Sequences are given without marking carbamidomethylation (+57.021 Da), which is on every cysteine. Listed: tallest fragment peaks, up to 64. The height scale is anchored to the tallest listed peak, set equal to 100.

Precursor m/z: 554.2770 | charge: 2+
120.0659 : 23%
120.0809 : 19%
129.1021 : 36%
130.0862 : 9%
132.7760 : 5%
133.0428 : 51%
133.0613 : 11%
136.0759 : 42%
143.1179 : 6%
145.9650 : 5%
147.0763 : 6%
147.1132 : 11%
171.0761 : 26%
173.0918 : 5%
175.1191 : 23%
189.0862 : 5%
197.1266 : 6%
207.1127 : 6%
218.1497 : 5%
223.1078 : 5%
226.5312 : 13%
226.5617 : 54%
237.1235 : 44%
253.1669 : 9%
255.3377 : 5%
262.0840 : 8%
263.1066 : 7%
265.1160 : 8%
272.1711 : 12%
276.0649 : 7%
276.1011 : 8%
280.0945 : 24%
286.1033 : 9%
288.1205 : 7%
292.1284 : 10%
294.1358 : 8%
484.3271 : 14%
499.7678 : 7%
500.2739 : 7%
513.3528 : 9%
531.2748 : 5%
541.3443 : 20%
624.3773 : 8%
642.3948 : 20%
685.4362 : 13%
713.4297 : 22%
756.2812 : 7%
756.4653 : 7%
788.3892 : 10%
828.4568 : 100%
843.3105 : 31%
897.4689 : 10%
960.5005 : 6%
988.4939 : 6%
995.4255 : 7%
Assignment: LRTGLTADCT
Assignment confidence: secure, 99%
Next best: n/a
Formula: C44H78N14O17S | Intensity explained: 38% | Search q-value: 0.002 | From protein: Electron transfer flavoprotein, alpha subunit (Ferpe_1162, H9UCL8) | Protein's organism: Fervidobacterium pennivorans | Neutral mass: 1106.539 Da | Termini: one end was not made by the enzyme | Order not fixed by the main ion series: L1-L5
Peak identities:
mz,ion
120.0659,y1
280.0945,y2
541.3443,b5
642.3948,b6
713.4297,b7
828.4568,b8
988.4939,b9
262.0840,y2-H2O
253.1669,b2-NH3
624.3773,b6-H2O
513.3528,a5
685.4362,a7
288.1205,internal-TAD
133.0428,C(cam) immonium

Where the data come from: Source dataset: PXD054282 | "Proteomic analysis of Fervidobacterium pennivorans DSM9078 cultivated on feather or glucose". This one is from Fervidobacterium pennivorans DSM 9078. Conditions of this sample: strain: DSM 9078; genome: CP003260. Proteolysis was carried out with trypsin. For these measurements the instrument was Orbitrap Exploris 480.